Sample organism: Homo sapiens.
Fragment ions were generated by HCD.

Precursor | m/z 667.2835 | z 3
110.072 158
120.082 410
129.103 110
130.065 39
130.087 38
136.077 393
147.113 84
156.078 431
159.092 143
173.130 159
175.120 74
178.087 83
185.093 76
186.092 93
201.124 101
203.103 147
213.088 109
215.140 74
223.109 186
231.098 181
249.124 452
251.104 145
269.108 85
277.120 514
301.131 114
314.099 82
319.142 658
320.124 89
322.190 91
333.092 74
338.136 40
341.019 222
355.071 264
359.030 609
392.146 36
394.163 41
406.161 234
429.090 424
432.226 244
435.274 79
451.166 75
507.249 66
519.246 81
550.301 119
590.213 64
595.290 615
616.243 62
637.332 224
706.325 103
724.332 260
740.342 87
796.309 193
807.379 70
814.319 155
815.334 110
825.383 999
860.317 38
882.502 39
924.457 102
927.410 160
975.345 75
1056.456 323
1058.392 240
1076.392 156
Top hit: YSSMFEDDTVTEYIYH
Reliability: confident
Competing matches: -
Molecular formula: C90H122N18O32S | Calculated monoisotopic mass: 1998.8193 Da | Precursor mass error: +4.7 ppm | Matched intensity: 60% | Backbone bonds with an ion: 12 of 15 | Source protein: 1-acylglycerol-3-phosphate O-acyltransferase ABHD5 (ABHD5, Q8WTS1) | Taxon: Homo sapiens | Neutral mass: 1998.829 Da
Peak assignments:
110.072 imm. H
120.082 imm. F
136.077 imm. Y
156.078 y1
173.130 int TV-CO
201.124 int TV
203.103 int TE-CO
213.088 int TE-H2O
223.109 a2
231.098 int TE
249.124 int FE-CO
251.104 b2
277.120 int FE
301.131 y2-H2O
319.142 y2
320.124 b3-H2O
338.136 b3
392.146 int FED
394.163 int TEY
432.226 y3
451.166 b4-H2O
507.249 int TEYI
595.290 y4
616.243 b5
706.325 y5-H2O
724.332 y5
825.383 y6
860.317 b7
924.457 y7
975.345 b8
1076.392 b9